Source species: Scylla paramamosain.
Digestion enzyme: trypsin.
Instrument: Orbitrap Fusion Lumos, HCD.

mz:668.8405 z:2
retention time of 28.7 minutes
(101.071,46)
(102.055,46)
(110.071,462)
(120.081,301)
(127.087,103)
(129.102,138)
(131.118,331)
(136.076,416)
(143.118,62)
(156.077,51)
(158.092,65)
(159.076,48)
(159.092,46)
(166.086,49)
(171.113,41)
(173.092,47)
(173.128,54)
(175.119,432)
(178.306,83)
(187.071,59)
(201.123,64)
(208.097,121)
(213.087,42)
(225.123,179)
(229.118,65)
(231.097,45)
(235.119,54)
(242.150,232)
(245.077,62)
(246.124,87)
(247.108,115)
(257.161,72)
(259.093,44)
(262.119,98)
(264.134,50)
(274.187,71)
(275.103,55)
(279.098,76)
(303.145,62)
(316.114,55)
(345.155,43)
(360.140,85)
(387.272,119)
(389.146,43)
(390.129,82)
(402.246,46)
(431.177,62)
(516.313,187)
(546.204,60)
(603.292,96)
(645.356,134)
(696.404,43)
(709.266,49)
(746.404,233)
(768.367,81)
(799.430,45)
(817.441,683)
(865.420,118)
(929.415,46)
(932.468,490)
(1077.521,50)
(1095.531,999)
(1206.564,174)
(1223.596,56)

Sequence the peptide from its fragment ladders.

In neutral form, the 2+ precursor at m/z 668.8405 has a mass of 1335.666 Da.

In the y series, reading runs from the C-terminus and begins at water plus a proton (19.018):
y1 175.119: +156.101 = R
y2 274.187: +99.068 = V
y3 387.272: +113.085 = L/I
y4 516.313: +129.041 = E
y5 645.356: +129.043 = E
y6 746.404: +101.048 = T
y7 817.441: +71.037 = A
y8 932.468: +115.027 = D
y9 1095.531: +163.063 = Y
y10 1223.596: +128.065 = Q
The whole peptide (MH+) lies 113.08 above the last y ion, matching L/I

We match the spectrum to IQYDATEEIVR, calculated mass 1335.667 Da. These steps cannot tell L from I.

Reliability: 99%
Ion assignments:
- imm. Q, 101.071
- imm. E, 102.055
- imm. Y, 136.076
- y1-NH3, 158.092
- DA-CO internal, 159.076
- AT internal, 173.092
- y1, 175.119
- DA internal, 187.071
- TE-H2O internal, 213.087
- b2-NH3, 225.123
- TE internal, 231.097
- b2, 242.150
- y2-NH3, 257.161
- EE internal, 259.093
- y2, 274.187
- YD internal, 279.098
- TEE internal, 360.140
- y3, 387.272
- ATEE internal, 431.177
- y4, 516.313
- y10-H2O^2, 603.292
- y5, 645.356
- y6, 746.404
- y7-H2O, 799.430
- y7, 817.441
- y8, 932.468
- y9-H2O, 1077.521
- y9, 1095.531
- y10-NH3, 1206.564
- y10, 1223.596